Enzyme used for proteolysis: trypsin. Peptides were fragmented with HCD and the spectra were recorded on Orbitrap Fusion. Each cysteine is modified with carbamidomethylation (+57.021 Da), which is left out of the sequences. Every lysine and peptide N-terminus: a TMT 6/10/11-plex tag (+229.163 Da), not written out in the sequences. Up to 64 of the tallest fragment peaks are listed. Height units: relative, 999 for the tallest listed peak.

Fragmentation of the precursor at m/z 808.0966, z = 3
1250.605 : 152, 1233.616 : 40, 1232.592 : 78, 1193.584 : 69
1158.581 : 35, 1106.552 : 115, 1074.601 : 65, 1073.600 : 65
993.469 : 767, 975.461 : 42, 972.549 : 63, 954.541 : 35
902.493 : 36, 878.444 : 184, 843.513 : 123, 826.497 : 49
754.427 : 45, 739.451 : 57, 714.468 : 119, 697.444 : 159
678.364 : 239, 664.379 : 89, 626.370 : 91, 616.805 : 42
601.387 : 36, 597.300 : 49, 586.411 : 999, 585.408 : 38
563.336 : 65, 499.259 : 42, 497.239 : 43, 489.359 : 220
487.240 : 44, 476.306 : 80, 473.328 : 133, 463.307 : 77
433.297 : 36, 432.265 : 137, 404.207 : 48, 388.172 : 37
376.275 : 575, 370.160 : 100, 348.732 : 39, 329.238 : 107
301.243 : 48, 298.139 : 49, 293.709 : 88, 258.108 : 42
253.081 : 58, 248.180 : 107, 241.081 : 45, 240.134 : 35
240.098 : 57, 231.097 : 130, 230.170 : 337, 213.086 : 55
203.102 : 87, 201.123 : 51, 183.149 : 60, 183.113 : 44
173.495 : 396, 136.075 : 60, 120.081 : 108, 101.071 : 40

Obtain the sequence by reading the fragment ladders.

The precursor at m/z 808.0966 with charge 3+ has a neutral mass of 2421.268 Da.

We read the y series from the C-terminus, starting from water plus a proton (19.018):
y1 376.275: +357.257 = K(+229.16)
y2 489.359: +113.084 = L/I
y3 586.411: +97.052 = P
y4 714.468: +128.057 = Q
y5 843.513: +129.045 = E
y6 972.549: +129.036 = E
y7 1073.600: +101.051 = T
Interval from the last y ion to the full peptide (MH+): 1348.68 = residues left unassigned

For the b series, read from the N-terminus and start from a proton (1.007):
b1 329.238: +328.231 = V with the terminal +229.16
b2 476.306: +147.068 = F
b3 563.336: +87.030 = S
b4 678.364: +115.028 = D
b6 878.444: +200.080 = a mass that would fit A + E
b7 993.469: +115.025 = D
b8 1106.552: +113.083 = L/I
b9 1193.584: +87.032 = S
b10 1250.605: +57.021 = G

Given the precursor mass, the b ion at 1250.605 and the y ion at 1073.600 break bonds that are 99.08 apart: V

Partial sequence: VFSD<200.080>DLSGVTEEQPLK. Mass does not tell L from I, so L stands for either.

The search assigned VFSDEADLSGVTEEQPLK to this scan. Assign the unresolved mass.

The gap of 200.080 is EA, calculated 200.080.
Calculated mass 2421.268 Da; observed 2421.268 Da.

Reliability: confident
Assigned peaks: Q immonium 101.071 | F immonium 120.081 | int. LS-H2O 183.113 | int. LS 201.123 | int. TE-CO 203.102 | int. TE-H2O 213.086 | intact tag 230.170 | int. TE 231.097 | int. EQ-H2O 240.098 | int. EQ 258.108 | y3++ 293.709 | a1+ 301.243 | b1+ 329.238 | y1+ 376.275 | b2+ 476.306 | y2+ 489.359 | b3+ 563.336 | y3+ 586.411 | b4+ 678.364 | y4-NH3+ 697.444 | y4+ 714.468 | y5+ 843.513 | b6+ 878.444 | y6-H2O+ 954.541 | y6+ 972.549 | b7-H2O+ 975.461 | b7+ 993.469 | y7+ 1073.600 | y7+ isotope 1074.601 | b8+ 1106.552 | b9+ 1193.584 | b10-H2O+ 1232.592 | b10+ 1250.605